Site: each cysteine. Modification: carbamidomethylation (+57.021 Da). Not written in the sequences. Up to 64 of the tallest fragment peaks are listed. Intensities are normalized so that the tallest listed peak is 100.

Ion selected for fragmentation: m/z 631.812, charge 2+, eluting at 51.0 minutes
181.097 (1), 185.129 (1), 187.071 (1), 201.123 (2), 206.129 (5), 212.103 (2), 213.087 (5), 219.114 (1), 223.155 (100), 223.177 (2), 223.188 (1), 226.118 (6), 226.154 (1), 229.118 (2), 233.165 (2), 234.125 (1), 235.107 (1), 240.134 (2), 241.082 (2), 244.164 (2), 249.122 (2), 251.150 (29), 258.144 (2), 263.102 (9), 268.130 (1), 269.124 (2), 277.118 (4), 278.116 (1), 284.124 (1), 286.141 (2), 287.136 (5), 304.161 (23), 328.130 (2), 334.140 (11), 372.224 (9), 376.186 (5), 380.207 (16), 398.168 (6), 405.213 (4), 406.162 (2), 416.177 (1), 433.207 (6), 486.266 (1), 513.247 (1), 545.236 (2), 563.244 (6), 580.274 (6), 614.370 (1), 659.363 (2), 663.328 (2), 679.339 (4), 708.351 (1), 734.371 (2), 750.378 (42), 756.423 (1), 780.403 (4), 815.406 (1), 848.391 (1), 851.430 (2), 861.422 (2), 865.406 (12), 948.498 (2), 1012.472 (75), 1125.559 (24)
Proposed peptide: HIFDAVFEER (firm)
Modifications: none
Share of listed intensity explained: 81%
Source protein: Centrosomal protein of 97 kDa (LMXM_29_3640, E9B1D8)
Position in protein: 449-458
Order taken from the database: E9-R10
Assigned peaks: int DA = 187.071; a2 = 223.155; int FD-CO = 235.107; int FE-CO = 249.122; b2 = 251.150; int FD = 263.102; int FE = 277.118; int DAV = 286.141; y2-NH3 = 287.136; y2 = 304.161; int FDA = 334.140; int IFD = 376.186; b3-H2O = 380.207; int FEE = 406.162; y3-NH3 = 416.177; y3 = 433.207; b4 = 513.247; y4-NH3 = 563.244; y4 = 580.274; y5 = 679.339; y6 = 750.378; y7 = 865.406; y8 = 1012.472; y9 = 1125.559

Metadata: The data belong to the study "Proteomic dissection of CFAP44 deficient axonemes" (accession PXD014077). This sample is of Leishmania mexicana MHOM/GT/2001/U1103 origin. Sample details: strain: MHOM/GT/2001/U1103 Cas9 T7; material: flagellar skeletons (axonemes) of promastigotes; genotype: parental (Cas9 T7); extract: detergent- and salt-insoluble flagellar skeleton fraction. Proteins were proteolysed with trypsin. Measured on Q Exactive (HCD).